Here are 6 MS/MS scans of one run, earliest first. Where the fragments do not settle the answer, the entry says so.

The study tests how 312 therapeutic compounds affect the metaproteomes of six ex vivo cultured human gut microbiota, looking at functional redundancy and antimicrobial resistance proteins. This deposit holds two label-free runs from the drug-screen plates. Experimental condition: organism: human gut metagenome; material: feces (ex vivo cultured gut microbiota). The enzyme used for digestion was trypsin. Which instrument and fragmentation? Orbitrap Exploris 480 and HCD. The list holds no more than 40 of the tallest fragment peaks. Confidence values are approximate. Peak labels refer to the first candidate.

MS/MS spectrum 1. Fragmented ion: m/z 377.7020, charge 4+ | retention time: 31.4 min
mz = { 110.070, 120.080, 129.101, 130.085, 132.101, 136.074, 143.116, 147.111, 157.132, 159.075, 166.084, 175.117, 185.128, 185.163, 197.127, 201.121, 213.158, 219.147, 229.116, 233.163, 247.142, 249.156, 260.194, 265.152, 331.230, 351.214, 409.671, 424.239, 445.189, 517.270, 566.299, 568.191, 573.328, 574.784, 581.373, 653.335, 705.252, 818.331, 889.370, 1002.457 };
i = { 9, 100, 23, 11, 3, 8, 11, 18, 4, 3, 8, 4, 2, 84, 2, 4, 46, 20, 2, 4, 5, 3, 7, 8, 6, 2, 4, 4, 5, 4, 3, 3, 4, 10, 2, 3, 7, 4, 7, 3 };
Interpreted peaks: 147.111 [y1], 260.194 [y2], 331.230 [y3], 581.373 [y5], 424.239 [y7²⁺], 517.270 [y9²⁺], 574.784 [y10²⁺], 247.142 [b2], 129.101 [y1-H2O], 130.085 [y1-NH3], 219.147 [a2], 157.132 [int(IA-CO)], 185.128 [int(IA)], 185.163 [int(VI-CO)], 201.121 [int(ID-CO)], 213.158 [int(VI)], 229.116 [int(ID)], 110.070 [Imm-H], 120.080 [Imm-F]
Peptide: FVIDADHEHIAIK (secure)

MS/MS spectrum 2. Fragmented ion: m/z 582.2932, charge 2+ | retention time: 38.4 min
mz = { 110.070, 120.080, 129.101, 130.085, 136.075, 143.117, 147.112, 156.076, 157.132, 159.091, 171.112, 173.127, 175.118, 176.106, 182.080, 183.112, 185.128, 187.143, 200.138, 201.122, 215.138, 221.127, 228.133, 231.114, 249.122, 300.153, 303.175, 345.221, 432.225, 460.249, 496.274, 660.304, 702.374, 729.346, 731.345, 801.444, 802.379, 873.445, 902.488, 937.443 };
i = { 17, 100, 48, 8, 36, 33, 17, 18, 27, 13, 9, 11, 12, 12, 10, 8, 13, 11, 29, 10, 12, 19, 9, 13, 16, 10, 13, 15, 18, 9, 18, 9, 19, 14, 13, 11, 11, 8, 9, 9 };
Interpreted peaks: 156.076 [y1], 660.304 [y6], 731.345 [y7], 802.379 [y8], 249.122 [b2], 231.114 [b2-H2O], 221.127 [a2], 110.070 [Imm-H], 120.080 [Imm-F]
Peptide: FTIAASFGNVH (probable)

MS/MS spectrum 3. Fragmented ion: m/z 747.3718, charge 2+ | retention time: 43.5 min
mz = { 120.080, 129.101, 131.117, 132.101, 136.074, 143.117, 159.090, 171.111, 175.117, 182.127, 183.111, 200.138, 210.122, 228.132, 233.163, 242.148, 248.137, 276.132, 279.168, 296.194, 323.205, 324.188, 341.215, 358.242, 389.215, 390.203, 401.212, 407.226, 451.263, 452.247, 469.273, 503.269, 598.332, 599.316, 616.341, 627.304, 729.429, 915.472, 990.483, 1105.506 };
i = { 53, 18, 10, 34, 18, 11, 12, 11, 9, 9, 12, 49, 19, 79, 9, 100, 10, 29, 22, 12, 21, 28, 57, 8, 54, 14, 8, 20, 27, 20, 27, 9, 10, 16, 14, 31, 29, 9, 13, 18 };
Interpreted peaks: 175.117 [y1], 401.212 [y3], 627.304 [y5], 990.483 [y8], 1105.506 [y9], 276.132 [b3], 389.215 [b4], 248.137 [a3], 120.080 [Imm-F], 136.074 [Imm-Y]
Peptide: AGFLDSYIPEPER (secure)

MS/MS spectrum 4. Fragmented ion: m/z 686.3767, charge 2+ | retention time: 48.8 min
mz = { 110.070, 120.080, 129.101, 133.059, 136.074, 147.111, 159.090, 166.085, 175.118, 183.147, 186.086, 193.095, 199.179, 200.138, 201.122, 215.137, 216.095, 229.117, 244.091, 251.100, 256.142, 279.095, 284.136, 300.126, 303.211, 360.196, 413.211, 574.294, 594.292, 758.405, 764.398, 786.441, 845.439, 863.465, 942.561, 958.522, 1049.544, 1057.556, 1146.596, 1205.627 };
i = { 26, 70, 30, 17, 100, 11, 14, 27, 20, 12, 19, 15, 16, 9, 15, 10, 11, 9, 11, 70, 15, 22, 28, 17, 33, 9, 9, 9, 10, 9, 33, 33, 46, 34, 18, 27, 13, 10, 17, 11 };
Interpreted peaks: 147.111 [y1], 942.561 [y9], 129.101 [y1-H2O]
Peptide: GSGDLGQVLVDAIK (uncertain)

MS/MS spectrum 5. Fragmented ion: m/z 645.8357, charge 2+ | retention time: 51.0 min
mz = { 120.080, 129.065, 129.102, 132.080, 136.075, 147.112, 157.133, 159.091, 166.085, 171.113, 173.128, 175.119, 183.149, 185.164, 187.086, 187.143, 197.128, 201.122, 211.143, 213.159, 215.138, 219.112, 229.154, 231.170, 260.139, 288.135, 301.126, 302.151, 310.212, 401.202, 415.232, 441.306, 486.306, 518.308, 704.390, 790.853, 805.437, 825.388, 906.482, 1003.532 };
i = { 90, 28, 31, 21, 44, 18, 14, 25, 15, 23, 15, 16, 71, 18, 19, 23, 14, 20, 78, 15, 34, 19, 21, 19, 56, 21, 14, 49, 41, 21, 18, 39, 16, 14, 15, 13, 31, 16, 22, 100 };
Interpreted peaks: 175.119 [y1], 518.308 [y4], 704.390 [y5], 805.437 [y6], 906.482 [y7], 1003.532 [y8], 288.135 [b2], 260.139 [a2], 120.080 [Imm-F], 159.091 [Imm-W]
Peptide: TWPTTWFVPR (secure)

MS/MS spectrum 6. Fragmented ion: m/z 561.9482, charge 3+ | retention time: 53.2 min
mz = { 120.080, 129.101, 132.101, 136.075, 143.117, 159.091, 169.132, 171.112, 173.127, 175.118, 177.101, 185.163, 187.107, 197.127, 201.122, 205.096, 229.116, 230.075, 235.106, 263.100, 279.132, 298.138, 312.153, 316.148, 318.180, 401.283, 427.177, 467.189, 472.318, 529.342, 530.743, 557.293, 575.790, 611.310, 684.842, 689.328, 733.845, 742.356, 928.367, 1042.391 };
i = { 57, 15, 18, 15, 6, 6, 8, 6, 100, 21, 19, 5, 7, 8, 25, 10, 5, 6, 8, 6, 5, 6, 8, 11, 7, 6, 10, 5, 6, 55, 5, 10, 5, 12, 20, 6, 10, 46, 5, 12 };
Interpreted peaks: 175.118 [y1], 401.283 [y3], 472.318 [y4], 529.342 [y5], 575.790 [y11²⁺], 611.310 [y12²⁺], 684.842 [y13²⁺], 742.356 [y14²⁺], 201.122 [b2], 316.148 [b3], 928.367 [b9], 1042.391 [b10], 733.845 [y14-NH3²⁺], 298.138 [b3-H2O], 173.127 [a2], 143.117 [int(IG-CO)], 171.112 [int(IG)], 229.116 [int(LD)], 235.106 [int(DF-CO)], 263.100 [int(DF)], 120.080 [Imm-F]
Peptide: SLDFAEAGDNIGALLR, carrying a sodium ion in place of a proton (+21.982 Da) at an undetermined site (probable)